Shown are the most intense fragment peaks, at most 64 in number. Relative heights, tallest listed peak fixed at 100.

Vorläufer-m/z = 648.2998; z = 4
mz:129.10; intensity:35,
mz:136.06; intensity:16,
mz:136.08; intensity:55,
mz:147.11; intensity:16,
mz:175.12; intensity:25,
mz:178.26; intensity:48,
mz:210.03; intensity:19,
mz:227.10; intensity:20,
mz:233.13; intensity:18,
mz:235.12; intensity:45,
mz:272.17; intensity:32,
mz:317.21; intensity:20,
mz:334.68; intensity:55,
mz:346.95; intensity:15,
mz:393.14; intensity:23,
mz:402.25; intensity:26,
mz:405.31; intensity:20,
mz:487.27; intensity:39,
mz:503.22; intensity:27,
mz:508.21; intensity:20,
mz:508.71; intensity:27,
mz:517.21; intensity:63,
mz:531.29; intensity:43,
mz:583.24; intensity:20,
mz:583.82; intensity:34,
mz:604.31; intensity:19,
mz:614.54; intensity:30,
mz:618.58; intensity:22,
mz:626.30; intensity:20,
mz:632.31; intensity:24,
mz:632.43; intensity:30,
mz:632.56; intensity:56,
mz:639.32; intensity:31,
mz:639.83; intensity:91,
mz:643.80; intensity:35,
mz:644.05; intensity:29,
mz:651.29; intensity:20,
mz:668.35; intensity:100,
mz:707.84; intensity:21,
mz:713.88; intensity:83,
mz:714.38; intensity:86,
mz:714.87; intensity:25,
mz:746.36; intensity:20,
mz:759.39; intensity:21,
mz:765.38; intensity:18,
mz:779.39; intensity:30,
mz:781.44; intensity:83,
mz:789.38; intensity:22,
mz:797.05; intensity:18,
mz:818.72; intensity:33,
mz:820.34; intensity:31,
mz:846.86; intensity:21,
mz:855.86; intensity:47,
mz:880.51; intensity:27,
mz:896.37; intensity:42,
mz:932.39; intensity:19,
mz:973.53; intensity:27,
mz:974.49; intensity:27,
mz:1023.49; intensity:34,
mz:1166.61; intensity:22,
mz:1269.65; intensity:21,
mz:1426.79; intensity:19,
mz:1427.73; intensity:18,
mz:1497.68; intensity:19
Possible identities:
* HPEM(+15.99)ADQAHMPYTNAVIHEVQR [0.99]
Modified residues: oxidation on M4 | Elemental formula: C110H168N34O35S2 | Calculated monoisotopic mass: 2589.1853 Da | Bonds covered: 12 of 21
Annotation: imm(Y) (136.08) | y1 (175.12) | internal PE (227.10) | b2 (235.12) | y5^2 (334.68) | y3 (402.25) | b9-H2O^2 (508.21) | b9-NH3^2 (508.71) | b9^2 (517.21) | y4 (531.29) | y10^2 (583.82) | precursor-CH4SO^4 (632.31) | precursor-CH4SO^4 isotope (632.56) | precursor-H2O^4 (643.80) | precursor-NH3^4 (644.05) | y5 (668.35) | y12^2 (713.88) | y12^2 isotope (714.38) | y13^2 (779.39) | y6 (781.44) | b14^2 (820.34) | b15-H2O^2 (846.86) | b15^2 (855.86) | y7 (880.51) | b8 (896.37) | y10 (1166.61)

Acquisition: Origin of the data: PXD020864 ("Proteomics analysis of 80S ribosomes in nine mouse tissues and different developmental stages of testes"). The sample material stems from Mus musculus. Sample conditions: material: liver; time: adult; extract: 80S ribosome (monosome) proteins. Protein digestion was performed with trypsin. Fragment spectra were generated by HCD and measured on Orbitrap Fusion Lumos.